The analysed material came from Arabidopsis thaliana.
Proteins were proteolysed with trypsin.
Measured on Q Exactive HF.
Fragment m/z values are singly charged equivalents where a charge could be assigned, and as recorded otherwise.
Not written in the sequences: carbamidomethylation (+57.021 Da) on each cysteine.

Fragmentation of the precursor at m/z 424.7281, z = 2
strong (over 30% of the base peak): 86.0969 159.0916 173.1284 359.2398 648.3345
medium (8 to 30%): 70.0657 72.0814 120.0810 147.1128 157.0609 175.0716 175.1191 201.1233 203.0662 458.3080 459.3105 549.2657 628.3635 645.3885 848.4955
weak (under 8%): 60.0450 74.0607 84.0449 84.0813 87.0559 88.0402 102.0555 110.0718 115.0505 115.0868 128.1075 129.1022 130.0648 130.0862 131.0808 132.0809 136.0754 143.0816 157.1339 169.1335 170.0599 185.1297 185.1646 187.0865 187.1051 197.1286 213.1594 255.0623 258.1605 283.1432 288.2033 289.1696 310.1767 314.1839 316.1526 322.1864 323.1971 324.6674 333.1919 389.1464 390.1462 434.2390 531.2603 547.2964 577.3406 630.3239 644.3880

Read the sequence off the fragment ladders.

The precursor at m/z 424.7281 with charge 2+ has a neutral mass of 847.442 Da.

The y series goes from the C-terminus, and its starting value is water plus a proton (19.018):
y1 147.1128: +128.0950 = K
y2 333.1919: +186.0791 = W
y3 434.2390: +101.0471 = T
y4 549.2657: +115.0267 = D
y5 648.3345: +99.0688 = V
Spacing between the final y ion and MH+: 200.11 = possibly L/I + S, or T + V

Putting the steps together: <200.11>VDTWK. This is not a full sequence.

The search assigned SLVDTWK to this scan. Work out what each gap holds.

200.11 = SL (calculated 200.116)
Calculated mass 847.444 Da; observed 847.442 Da.

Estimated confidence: 0.98
Fragment ions:
147.1128 → y1 +K
333.1919 → y2 +W
434.2390 → y3 +T
549.2657 → y4 +D
648.3345 → y5 +V
324.6674 → y5²⁺
201.1233 → b2 +SL
129.1022 → y1-H2O
130.0862 → y1-NH3
531.2603 → y4-H2O
630.3239 → y5-H2O
60.0450 → a1
173.1284 → a2
185.1646 → int LV-CO
213.1594 → int LV
316.1526 → int VDT
72.0814 → immonium V
74.0607 → immonium T
84.0813 → immonium K-NH3
86.0969 → immonium L/I
88.0402 → immonium D
159.0916 → immonium W